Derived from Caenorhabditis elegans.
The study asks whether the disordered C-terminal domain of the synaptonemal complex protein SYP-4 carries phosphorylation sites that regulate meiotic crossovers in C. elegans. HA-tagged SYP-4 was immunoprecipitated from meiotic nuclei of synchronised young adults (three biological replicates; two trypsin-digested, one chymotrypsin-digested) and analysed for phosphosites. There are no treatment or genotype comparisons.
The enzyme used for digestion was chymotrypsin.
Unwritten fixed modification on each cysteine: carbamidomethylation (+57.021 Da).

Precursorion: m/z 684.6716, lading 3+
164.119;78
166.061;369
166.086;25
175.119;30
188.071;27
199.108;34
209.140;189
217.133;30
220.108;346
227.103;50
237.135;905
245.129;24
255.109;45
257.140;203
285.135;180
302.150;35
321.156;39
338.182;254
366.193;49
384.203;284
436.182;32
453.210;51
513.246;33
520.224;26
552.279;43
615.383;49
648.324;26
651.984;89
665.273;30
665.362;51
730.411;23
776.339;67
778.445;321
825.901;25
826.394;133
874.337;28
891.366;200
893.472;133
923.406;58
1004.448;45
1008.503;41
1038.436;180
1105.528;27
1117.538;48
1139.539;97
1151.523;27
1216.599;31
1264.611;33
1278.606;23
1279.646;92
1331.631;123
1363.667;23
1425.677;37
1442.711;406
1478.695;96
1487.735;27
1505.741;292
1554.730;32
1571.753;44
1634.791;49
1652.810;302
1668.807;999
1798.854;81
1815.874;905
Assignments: 338.182 y2, 453.210 y3, 552.279 y4, 665.362 y5, 778.445 y6, 893.472 y7, 1008.503 y8, 1139.539 y9, 648.324 y10(2+), 1442.711 y11, 1571.753 y12, 1668.807 y13, 1815.874 y14, 237.135 b2, 384.203 b3, 321.156 y2-NH3, 436.182 y3-NH3, 1278.606 y10-NH3, 1425.677 y11-NH3, 1554.730 y12-NH3, 825.901 y13-H2O(2+), 826.394 y13-NH3(2+), 1798.854 y14-NH3, 366.193 b3-H2O, 209.140 a2, 199.108 internal-PE-CO, 217.133 internal-FP-CO, 227.103 internal-PE, 245.129 internal-FP, 257.140 internal-HF-CO, 285.135 internal-HF, 776.339 internal-PEFRMD
Proposed peptide: VHFPEFRMDDILVDRY
P(correct): 99%
PTMs: none
Formula: C94H138N24O26S
Monoisotopic mass: 2050.9935 Da
Mass error: -0.2 ppm
Share of listed intensity explained: 67%
Backbone bonds with an ion: 13 of 15
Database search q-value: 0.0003
Protein: NADH dehydrogenase [ubiquinone] 1 alpha subcomplex subunit 10, mitochondrial (nuo-4, Q21233)
Precursor neutral mass: 2050.993 Da